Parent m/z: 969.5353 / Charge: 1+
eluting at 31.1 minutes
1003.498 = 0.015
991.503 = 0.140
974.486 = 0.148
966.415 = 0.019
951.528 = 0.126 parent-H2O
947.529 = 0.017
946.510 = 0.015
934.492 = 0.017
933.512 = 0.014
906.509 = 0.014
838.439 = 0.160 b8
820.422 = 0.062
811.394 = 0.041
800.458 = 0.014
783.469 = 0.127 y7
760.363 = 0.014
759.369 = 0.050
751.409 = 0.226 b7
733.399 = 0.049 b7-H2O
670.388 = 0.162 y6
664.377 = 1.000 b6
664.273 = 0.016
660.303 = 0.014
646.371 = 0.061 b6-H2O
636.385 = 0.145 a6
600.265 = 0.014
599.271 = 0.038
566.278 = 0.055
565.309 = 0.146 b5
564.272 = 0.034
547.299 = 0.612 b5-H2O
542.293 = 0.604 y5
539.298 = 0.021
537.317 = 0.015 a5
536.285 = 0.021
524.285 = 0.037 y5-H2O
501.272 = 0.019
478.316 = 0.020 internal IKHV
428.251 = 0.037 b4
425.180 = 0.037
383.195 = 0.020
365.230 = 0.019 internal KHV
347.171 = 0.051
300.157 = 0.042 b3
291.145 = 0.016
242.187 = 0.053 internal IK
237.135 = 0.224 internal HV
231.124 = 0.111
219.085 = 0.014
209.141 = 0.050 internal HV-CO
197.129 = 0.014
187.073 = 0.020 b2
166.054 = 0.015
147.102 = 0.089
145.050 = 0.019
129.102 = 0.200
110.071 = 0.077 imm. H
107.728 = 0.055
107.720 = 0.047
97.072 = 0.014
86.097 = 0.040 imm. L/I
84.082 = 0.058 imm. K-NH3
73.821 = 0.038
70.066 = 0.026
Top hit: GEIKHVSSL, very strong
Mods: none
Chemical formula: C42H72N12O14
Theoretical neutral mass: 968.5291 Da
Explained intensity: 72%
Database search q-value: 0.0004
Protein: Cytospin-B (SPECC1, Q5M775)
Residues: 610-618
Measured neutral mass: 968.528 Da

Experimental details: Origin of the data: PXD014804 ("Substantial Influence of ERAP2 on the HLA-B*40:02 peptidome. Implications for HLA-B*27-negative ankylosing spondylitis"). Sample source (organism): Homo sapiens. Sample conditions: strain: HMy2.C1R transfected with HLA-B*40:02; material: B lymphoblastoid cells; extract: HLA class I-bound peptides (W6/32 immunoaffinity, acid elution). Take into account that no protease digestion was applied to these peptides. Mass spectrometer: Q Exactive. Fragmentation method: HCD.